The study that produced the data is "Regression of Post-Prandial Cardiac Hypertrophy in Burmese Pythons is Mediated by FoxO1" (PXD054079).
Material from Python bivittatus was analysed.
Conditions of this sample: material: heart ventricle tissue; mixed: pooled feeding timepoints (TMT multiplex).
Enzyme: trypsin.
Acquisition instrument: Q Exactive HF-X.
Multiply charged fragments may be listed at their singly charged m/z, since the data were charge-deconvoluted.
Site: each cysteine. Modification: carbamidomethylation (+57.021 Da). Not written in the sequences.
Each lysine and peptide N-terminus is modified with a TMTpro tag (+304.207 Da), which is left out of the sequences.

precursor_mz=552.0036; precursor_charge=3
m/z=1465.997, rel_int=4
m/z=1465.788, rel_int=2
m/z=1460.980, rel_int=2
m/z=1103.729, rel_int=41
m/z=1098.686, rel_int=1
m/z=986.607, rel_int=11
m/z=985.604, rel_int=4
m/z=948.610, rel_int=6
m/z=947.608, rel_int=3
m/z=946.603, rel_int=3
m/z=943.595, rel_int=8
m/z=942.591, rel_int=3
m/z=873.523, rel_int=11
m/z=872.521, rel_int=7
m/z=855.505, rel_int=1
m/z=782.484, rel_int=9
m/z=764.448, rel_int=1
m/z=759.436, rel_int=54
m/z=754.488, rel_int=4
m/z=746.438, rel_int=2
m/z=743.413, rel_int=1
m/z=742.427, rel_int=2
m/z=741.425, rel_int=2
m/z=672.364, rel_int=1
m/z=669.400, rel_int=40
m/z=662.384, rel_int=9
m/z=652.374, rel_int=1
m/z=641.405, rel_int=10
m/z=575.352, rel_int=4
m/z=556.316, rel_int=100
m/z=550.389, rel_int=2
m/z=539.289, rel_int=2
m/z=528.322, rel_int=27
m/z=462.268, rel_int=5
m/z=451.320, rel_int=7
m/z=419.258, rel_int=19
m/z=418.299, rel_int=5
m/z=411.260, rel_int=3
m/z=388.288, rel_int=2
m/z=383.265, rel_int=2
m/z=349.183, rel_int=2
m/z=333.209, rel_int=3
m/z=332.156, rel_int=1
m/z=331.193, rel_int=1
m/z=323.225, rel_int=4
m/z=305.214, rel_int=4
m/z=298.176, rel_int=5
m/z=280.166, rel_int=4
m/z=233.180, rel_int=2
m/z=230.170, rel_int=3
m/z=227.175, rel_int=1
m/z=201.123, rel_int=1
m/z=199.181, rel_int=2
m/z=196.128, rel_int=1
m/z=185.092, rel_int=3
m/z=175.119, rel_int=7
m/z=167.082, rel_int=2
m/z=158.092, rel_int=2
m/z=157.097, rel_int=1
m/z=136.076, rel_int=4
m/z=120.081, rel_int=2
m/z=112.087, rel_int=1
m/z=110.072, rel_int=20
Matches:
- NHLILPSLISSR | 99%
Chemical formula: C68[13C]7H129N19[15N]2O20 | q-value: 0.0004
Fragment assignments:
m/z=1465.997, rel_int=4, id=unknown
m/z=1465.788, rel_int=2, id=unknown
m/z=1460.980, rel_int=2, id=unknown
m/z=1103.729, rel_int=41, id=unknown
m/z=1098.686, rel_int=1, id=y10
m/z=986.607, rel_int=11, id=unknown
m/z=985.604, rel_int=4, id=y9
m/z=948.610, rel_int=6, id=unknown
m/z=947.608, rel_int=3, id=unknown
m/z=946.603, rel_int=3, id=unknown
m/z=943.595, rel_int=8, id=unknown
m/z=942.591, rel_int=3, id=unknown
m/z=873.523, rel_int=11, id=unknown
m/z=872.521, rel_int=7, id=y8
m/z=855.505, rel_int=1, id=unknown
m/z=782.484, rel_int=9, id=b4
m/z=764.448, rel_int=1, id=unknown
m/z=759.436, rel_int=54, id=y7
m/z=754.488, rel_int=4, id=a4
m/z=746.438, rel_int=2, id=unknown
m/z=743.413, rel_int=1, id=unknown
m/z=742.427, rel_int=2, id=unknown
m/z=741.425, rel_int=2, id=y7-H2O
m/z=672.364, rel_int=1, id=unknown
m/z=669.400, rel_int=40, id=b3
m/z=662.384, rel_int=9, id=y6
m/z=652.374, rel_int=1, id=b3-NH3
m/z=641.405, rel_int=10, id=a3
m/z=575.352, rel_int=4, id=y5
m/z=556.316, rel_int=100, id=b2
m/z=550.389, rel_int=2, id=unknown
m/z=539.289, rel_int=2, id=b2-NH3
m/z=528.322, rel_int=27, id=a2
m/z=462.268, rel_int=5, id=y4
m/z=451.320, rel_int=7, id=unknown
m/z=419.258, rel_int=19, id=b1
m/z=418.299, rel_int=5, id=unknown
m/z=411.260, rel_int=3, id=int. ILPS
m/z=388.288, rel_int=2, id=unknown
m/z=383.265, rel_int=2, id=unknown
m/z=349.183, rel_int=2, id=y3
m/z=333.209, rel_int=3, id=unknown
m/z=332.156, rel_int=1, id=y3-NH3
m/z=331.193, rel_int=1, id=unknown
m/z=323.225, rel_int=4, id=unknown
m/z=305.214, rel_int=4, id=whole tag
m/z=298.176, rel_int=5, id=int. LPS
m/z=280.166, rel_int=4, id=int. LPS-H2O
m/z=233.180, rel_int=2, id=unknown
m/z=230.170, rel_int=3, id=unknown
m/z=227.175, rel_int=1, id=int. LI
m/z=201.123, rel_int=1, id=int. SL
m/z=199.181, rel_int=2, id=int. LI-CO
m/z=196.128, rel_int=1, id=unknown
m/z=185.092, rel_int=3, id=int. PS
m/z=175.119, rel_int=7, id=y1
m/z=167.082, rel_int=2, id=int. PS-H2O
m/z=158.092, rel_int=2, id=y1-NH3
m/z=157.097, rel_int=1, id=int. PS-CO
m/z=136.076, rel_int=4, id=unknown
m/z=120.081, rel_int=2, id=unknown
m/z=112.087, rel_int=1, id=imm. R-NH3
m/z=110.072, rel_int=20, id=imm. H